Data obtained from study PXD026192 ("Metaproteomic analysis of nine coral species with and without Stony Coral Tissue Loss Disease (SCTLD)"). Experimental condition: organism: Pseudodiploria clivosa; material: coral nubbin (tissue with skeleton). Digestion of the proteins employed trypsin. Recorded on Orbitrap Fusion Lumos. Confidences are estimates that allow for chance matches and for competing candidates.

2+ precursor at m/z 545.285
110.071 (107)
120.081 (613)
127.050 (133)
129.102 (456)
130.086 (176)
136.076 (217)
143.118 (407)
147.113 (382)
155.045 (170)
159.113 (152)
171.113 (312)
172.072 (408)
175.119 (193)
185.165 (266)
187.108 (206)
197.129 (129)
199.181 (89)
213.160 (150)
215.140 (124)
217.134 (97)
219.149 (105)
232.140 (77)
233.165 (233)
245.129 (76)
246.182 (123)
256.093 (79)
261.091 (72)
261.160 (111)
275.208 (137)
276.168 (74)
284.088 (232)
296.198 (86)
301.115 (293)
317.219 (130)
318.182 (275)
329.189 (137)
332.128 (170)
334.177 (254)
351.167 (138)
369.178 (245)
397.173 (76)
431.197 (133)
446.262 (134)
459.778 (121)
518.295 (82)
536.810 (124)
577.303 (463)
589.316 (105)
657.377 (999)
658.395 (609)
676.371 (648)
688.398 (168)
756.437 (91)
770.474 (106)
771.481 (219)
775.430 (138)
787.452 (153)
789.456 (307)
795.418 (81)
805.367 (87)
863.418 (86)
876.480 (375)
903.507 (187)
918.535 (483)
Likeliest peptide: GNELVMEAVK [high]
Formula: C46H80N12O16S
Intensity explained: 31%
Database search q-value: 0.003
Peak assignments: [(129.10, "y1-18"), (130.09, "y1-17"), (147.11, "y1"), (155.05, "b2-17"), (172.07, "b2"), (246.18, "y2"), (284.09, "b3-17"), (301.12, "b3"), (317.22, "y3"), (332.13, "internal MEA"), (397.17, "b4-17"), (431.20, "internal VMEA"), (446.26, "y4"), (577.30, "y5"), (676.37, "y6"), (789.46, "y7")]